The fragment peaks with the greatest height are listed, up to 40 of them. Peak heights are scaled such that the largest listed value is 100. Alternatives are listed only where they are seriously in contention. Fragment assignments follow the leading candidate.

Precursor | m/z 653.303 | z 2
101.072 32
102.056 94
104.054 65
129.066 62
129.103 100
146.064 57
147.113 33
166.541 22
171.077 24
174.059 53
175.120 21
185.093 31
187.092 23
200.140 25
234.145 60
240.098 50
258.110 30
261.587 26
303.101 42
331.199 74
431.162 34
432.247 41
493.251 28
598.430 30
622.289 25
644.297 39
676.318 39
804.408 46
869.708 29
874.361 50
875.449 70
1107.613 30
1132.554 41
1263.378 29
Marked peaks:
mz,ion
147.113,y1 +K
234.145,y2 +S
331.199,y3 +P
432.247,y4 +T
676.318,y6 +ED
804.408,y7 +K
875.449,y8 +A
1132.554,y10 +EQ
174.059,b1 +(+42.01)-M
303.101,b2 +E
431.162,b3 +Q
874.361,b7
129.103,y1-H2O
493.251,y9-H2O^2
146.064,a1
644.297,prec-H2O^2
185.093,int(PS)
200.140,int(AK)
240.098,int(EQ-H2O)
258.110,int(EQ)
101.072,imm Q
102.056,imm E
104.054,imm M
Peptide candidates: {"(+42.01)-MEQAKEDTPSK": "99%"}
Modified residues: acetylation on the N-terminus; Elemental formula: C53H88N14O22S; Calculated mass: 1304.5918 Da; Share of listed intensity explained: 78%; Backbone bonds with an ion: 9 of 10; Protein match: Major antigen, putative (Bma-lfi-1.1, A0A4E9FCT2); Position in protein: 1-11; Taxon: Brugia malayi; Precursor neutral mass: 1304.591 Da; Order not fixed by the main ion series: E6-D7

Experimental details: Sample origin: Brugia malayi. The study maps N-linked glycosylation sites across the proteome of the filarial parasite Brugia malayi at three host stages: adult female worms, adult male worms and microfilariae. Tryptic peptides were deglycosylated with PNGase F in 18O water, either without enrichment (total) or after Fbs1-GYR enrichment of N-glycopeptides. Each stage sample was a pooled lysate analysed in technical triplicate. Sample conditions: material: whole worms; time: adult male; treatment: PNGase F deglycosylation in 18O water; extract: total tryptic peptides (no enrichment). Enzyme used for proteolysis: trypsin. Mass spectrometer: Q Exactive.